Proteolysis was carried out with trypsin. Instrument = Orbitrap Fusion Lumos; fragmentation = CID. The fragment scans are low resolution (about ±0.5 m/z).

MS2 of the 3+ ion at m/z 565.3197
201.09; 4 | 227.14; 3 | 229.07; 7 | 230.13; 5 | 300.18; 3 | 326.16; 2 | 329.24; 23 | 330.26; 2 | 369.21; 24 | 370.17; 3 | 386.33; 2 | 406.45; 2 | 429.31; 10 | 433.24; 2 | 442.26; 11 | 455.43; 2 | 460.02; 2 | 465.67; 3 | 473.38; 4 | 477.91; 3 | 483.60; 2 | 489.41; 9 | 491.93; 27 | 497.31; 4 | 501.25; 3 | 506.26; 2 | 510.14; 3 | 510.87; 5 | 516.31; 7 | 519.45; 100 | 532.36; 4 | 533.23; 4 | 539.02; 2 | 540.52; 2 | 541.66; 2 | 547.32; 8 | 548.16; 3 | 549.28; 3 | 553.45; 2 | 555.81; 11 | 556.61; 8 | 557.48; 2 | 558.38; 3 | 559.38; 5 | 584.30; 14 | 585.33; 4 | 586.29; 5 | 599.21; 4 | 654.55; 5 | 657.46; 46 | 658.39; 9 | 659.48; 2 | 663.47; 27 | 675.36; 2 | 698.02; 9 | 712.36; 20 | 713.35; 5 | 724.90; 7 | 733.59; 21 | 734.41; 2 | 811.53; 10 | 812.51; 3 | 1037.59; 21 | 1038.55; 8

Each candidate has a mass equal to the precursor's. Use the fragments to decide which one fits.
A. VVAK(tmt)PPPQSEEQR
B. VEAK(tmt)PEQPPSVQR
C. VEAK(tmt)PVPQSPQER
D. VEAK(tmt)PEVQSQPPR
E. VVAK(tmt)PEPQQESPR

D, which is VEAK(tmt)PEVQSQPPR. b and y ion matches: 3 for A, 14 for B, 8 for C, 19 for D and 3 for E.

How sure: very high, 99%
Ions assigned: 519.45 [y9(2+)], 657.46 [b4], 663.47 [b10(2+)], 491.93 [b7(2+)], 369.21 [y3], 329.24 [b4(2+)], 733.59 [y11(2+)], 1037.59 [y9], 712.36 [y6], 584.30 [y5], 442.26 [b6(2+)], 555.81 [b8(2+)], 811.53 [y7], 658.39 [b4 M+1], 489.41 [y11(3+)], 698.02 [y10(2+)], 1038.55 [y9 M+1], 229.07 [b2], 713.35 [y6 M+1], 497.31 [y4], 585.33 [y5 M+1], 201.09 [a2], 370.17 [y3 M+1], 812.51 [y7 M+1], 300.18 [b3], 406.45 [y7(2+)]